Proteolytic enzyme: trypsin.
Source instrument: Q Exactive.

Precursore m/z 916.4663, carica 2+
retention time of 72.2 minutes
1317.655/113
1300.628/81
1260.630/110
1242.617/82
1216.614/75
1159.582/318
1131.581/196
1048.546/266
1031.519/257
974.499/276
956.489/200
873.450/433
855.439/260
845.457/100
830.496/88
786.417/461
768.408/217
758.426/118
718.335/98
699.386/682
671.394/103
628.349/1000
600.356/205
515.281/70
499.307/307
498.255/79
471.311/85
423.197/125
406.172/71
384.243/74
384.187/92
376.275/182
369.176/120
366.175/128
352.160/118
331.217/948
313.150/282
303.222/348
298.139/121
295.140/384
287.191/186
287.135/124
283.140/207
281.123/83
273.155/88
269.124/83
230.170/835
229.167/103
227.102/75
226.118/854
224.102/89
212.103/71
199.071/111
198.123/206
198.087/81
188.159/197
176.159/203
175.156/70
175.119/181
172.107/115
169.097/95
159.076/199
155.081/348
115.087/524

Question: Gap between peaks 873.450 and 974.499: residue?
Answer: A gap of 101.049 fits threonine (T), residue mass 101.048.

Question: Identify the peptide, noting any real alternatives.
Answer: [TMT6plex]-TPAEASSTGQTGPQSAL (99%)

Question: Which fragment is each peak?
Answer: 515.281 y5, 331.217 b1, 499.307 b3, 628.349 b4, 699.386 b5, 786.417 b6, 873.450 b7, 974.499 b8, 1031.519 b9, 1159.582 b10, 1260.630 b11, 1317.655 b12, 498.255 y5-NH3, 768.408 b6-H2O, 855.439 b7-H2O, 956.489 b8-H2O, 1242.617 b11-H2O, 1300.628 b12-NH3, 303.222 a1, 471.311 a3, 600.356 a4, 671.394 a5, 758.426 a6, 845.457 a7, 1131.581 a10, 155.081 GP internal, 159.076 AS internal, 169.097 PA internal, 198.123 PQ-CO internal, 226.118 PQ internal, 269.124 TGQ-H2O internal, 283.140 GPQ internal, 287.135 TGQ internal, 295.140 PQS-H2O internal, 298.139 PAE internal, 313.150 PQS internal, 369.176 PAEA internal, 384.187 QTGP internal, 230.170 tag ion

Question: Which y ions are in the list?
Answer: y5.

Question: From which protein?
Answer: Small ribosomal subunit protein mS40 (MRPS18B, Q9Y676), residues 242 to 258.

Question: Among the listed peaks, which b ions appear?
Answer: b1, b3, b4, b5, b6, b7, b8, b9, b10, b11 and b12.